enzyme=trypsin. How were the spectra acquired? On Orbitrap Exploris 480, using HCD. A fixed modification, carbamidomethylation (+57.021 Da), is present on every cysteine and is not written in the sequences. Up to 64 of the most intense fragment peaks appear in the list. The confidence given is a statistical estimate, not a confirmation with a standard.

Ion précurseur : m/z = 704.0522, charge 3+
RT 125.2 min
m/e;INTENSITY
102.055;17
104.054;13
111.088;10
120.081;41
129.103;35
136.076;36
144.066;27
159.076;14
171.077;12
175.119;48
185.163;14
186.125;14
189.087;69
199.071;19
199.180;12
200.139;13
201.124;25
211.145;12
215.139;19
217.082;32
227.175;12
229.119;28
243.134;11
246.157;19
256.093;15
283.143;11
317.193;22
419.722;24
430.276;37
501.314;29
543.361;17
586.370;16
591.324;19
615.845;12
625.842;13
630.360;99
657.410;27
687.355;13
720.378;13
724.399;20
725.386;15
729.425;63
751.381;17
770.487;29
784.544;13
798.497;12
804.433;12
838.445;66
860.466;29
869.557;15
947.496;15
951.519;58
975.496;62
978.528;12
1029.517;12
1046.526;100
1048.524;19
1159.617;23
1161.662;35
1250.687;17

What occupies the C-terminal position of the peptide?
Arginine, symbol R.

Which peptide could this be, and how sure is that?
LAGKPDAANLLADMVEAIAAR (almost certain)

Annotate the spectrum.
imm. E = 102.055; imm. M = 104.054; y1 = 175.119; internal GK = 186.125; internal LL-28 = 199.180; internal VE-28 = 201.124; internal LL = 227.175; internal VE = 229.119; y2 = 246.157; y3 = 317.193; b9(2+) = 419.722; y4 = 430.276; y5 = 501.314; b13(2+) = 625.842; y6 = 630.360; y14-18(2+) = 720.378; b8 = 724.399; y7 = 729.425; b9 = 838.445; y8 = 860.466; b10 = 951.519; y9 = 975.496; y10-17 = 1029.517; y10 = 1046.526; y11 = 1159.617; b13 = 1250.687

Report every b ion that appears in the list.
b8, b9, b10 and b13.